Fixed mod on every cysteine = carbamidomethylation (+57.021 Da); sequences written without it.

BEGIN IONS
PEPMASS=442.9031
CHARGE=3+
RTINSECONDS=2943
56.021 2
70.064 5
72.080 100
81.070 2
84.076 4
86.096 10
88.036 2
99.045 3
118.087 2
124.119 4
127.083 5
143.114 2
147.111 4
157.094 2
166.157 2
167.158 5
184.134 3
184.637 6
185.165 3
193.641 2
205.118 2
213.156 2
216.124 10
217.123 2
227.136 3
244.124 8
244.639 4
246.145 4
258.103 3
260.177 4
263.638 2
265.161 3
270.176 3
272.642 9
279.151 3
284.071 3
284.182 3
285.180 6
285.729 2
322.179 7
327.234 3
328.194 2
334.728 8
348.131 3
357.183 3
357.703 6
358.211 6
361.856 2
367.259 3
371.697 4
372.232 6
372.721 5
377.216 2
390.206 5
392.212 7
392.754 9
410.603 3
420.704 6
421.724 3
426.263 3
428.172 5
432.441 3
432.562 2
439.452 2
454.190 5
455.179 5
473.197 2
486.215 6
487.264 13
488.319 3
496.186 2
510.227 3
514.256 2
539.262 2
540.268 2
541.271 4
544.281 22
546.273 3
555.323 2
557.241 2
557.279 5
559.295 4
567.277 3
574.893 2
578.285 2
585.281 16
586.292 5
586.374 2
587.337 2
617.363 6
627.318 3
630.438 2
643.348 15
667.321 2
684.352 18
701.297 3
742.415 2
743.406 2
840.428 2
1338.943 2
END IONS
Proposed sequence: VGAEDLVVGPNTR, 0.99
PTMs: none
Chemical formula: C56H95N17O20
Calculated monoisotopic mass: 1325.6939 Da
Share of listed intensity explained: 47%
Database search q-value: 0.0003
Order taken from the database: V1-G2, A3-L6, N11-R13
Assignments:
ion	m/z
P immonium	70.06
V immonium	72.08
L/I immonium	86.10
b2	157.09
int LV-CO	185.17
int LV	213.16
y5-H2O 2+	263.64
y5 2+	272.64
y6 2+	322.18
y3	390.21
b5-H2O	454.19
y4	487.26
y10-H2O 2+	541.27
y5	544.28
b6-H2O	567.28
b6	585.28
y6	643.35
b7	684.35
y7	742.42
b9	840.43

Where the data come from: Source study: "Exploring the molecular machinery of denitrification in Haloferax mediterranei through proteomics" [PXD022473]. The sample derives from Haloferax mediterranei ATCC 33500. The sample: strain: R-4 (ATCC 33500); material: membrane fraction (detergent micelles); genotype: wild type; treatment: anaerobic with 50 mM nitrate (denitrifying); time: 6 days anaerobic incubation; medium: 20% salt water with 0.5% yeast extract; extract: Triton X-100 solubilised membrane proteins; method: reversed-phase peptide LC, positive ESI QTOF, Auto MS/MS. The peptides result from digestion with trypsin. Fragmentation was done with CID.